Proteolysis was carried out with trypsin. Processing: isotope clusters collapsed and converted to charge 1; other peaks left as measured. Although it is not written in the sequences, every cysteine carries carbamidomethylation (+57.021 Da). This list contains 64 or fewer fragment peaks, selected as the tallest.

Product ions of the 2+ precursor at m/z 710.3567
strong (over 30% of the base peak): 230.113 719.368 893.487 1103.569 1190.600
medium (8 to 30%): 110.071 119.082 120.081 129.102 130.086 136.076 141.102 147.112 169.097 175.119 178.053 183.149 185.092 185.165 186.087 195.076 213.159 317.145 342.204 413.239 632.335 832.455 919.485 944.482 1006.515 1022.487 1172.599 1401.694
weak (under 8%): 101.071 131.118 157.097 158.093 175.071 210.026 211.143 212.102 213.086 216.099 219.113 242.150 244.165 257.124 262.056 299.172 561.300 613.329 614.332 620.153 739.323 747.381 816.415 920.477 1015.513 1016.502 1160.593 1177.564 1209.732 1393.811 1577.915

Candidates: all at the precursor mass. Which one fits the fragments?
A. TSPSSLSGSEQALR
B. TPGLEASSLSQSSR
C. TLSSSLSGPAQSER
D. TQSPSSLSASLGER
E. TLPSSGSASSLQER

(D)

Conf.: firm
Annotation:
175.119 y1
561.300 y5
632.335 y6
719.368 y7
832.455 y8
919.485 y9
1006.515 y10
1103.569 y11
1190.600 y12
230.113 b2
317.145 b3
158.093 y1-NH3
1172.599 y12-H2O
212.102 b2-H2O
213.086 b2-NH3
157.097 int(SP-CO)
175.071 int(SS)
185.092 int(SP)
216.099 int(QS)
101.071 Q immonium